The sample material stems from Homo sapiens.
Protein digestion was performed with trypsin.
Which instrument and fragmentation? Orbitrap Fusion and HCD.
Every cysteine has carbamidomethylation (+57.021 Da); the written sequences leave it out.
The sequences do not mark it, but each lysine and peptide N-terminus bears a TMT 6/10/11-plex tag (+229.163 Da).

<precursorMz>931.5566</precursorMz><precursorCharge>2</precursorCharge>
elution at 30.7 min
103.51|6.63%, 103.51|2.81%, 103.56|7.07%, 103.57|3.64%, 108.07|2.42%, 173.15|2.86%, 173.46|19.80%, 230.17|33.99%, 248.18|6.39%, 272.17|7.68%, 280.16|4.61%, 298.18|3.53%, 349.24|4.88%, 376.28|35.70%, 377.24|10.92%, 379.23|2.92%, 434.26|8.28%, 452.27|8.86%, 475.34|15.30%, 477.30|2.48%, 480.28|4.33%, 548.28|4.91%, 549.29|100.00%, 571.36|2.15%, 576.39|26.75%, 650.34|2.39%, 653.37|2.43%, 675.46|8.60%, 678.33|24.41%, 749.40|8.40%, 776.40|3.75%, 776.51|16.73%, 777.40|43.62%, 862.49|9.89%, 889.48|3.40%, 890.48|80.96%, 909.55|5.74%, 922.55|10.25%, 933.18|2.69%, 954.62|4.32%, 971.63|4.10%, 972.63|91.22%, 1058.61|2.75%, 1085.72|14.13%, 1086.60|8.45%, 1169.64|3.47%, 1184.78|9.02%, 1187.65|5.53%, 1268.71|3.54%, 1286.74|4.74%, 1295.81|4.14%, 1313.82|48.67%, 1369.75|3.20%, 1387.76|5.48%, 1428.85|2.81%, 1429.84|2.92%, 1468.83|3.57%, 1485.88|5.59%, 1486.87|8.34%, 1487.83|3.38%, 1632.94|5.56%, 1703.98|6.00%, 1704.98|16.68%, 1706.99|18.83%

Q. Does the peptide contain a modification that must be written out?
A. Yes. Mods: deamidation on N3.

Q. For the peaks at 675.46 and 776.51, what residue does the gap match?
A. For a gap of 101.05, the match is threonine (T), with residue mass 101.05.

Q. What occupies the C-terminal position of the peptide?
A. Lysine [K].

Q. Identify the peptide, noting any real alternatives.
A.
1. FGN[Deamidated]EVIPVTVTVK, probability 0.99

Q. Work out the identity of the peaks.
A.
m/z 230.17: whole tag
m/z 280.16: PVT-H2O internal
m/z 298.18: PVT internal
m/z 349.24: a1
m/z 376.28: y1
m/z 377.24: b1
m/z 434.26: b2
m/z 475.34: y2
m/z 549.29: b3
m/z 576.39: y3
m/z 650.34: a4
m/z 675.46: y4
m/z 678.33: b4
m/z 749.40: a5
m/z 776.51: y5
m/z 777.40: b5
m/z 862.49: a6
m/z 890.48: b6
m/z 922.55: p-H2O^2+
m/z 954.62: y7-H2O
m/z 972.63: y7
m/z 1058.61: a8
m/z 1085.72: y8
m/z 1086.60: b8
m/z 1169.64: b9-H2O
m/z 1184.78: y9
m/z 1187.65: b9
m/z 1268.71: b10-H2O
m/z 1295.81: y10-H2O
m/z 1313.82: y10
m/z 1369.75: b11-H2O
m/z 1387.76: b11
m/z 1428.85: y11
m/z 1429.84: y11 13C
m/z 1468.83: b12-H2O
m/z 1485.88: y12

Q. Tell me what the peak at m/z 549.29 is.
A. m/z: 549.29 | Ion: b3 | Description: the first 3 residues (FGN), charge 1+

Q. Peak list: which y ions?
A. y1, y2, y3, y4, y5, y7, y8, y9, y10, y11 and y12.

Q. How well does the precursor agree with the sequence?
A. We calculate m/z 931.5556, so the error is +1.1 ppm.